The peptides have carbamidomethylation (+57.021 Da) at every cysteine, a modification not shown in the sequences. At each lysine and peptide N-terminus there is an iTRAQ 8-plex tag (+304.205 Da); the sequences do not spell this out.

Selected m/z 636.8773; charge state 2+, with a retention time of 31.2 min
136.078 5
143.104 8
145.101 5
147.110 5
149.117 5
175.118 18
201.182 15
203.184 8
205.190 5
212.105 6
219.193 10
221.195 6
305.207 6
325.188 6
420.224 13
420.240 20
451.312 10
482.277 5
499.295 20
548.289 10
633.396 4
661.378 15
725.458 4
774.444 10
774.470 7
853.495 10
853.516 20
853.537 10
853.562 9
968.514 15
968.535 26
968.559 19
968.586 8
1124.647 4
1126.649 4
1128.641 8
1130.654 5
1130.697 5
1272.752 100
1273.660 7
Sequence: DQLLPNLR
Posterior probability: 99%
Chemical formula: C49[13C]7H97N16[15N]O16 | Calculated monoisotopic mass: 1271.7504 Da | Error: -8.2 ppm | Cleavages seen: 5 of 7 | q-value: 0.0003 | Protein match: Pterin-4-alpha-carbinolamine dehydratase (RAB7A, A0ABI7XPK8) | Protein's organism: Felis catus | Order taken from the database: P5-L7
Fragment assignments:
136.078 5 ?
143.104 8 ?
145.101 5 ?
147.110 5 ?
149.117 5 ?
175.118 18 y1
201.182 15 ?
203.184 8 ?
205.190 5 ?
212.105 6 ?
219.193 10 ?
221.195 6 ?
305.207 6 ?
325.188 6 int LPN
420.224 13 ?
420.240 20 b1
451.312 10 ?
482.277 5 y4-NH3
499.295 20 y4
548.289 10 b2
633.396 4 a3
661.378 15 b3
725.458 4 y6
774.444 10 ?
774.470 7 b4
853.495 10 b5-H2O
853.516 20 y7
853.537 10 ?
853.562 9 ?
968.514 15 ?
968.535 26 b6-NH3
968.559 19 ?
968.586 8 ?
1124.647 4 ?
1126.649 4 ?
1128.641 8 ?
1130.654 5 ?
1130.697 5 ?
1272.752 100 prec
1273.660 7 ?

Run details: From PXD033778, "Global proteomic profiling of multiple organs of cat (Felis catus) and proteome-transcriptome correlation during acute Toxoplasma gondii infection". The biological source of the sample is Felis catus. Conditions of this sample: time: 7 days post-infection. The proteins were cleaved with trypsin. These spectra were measured on TripleTOF 5600.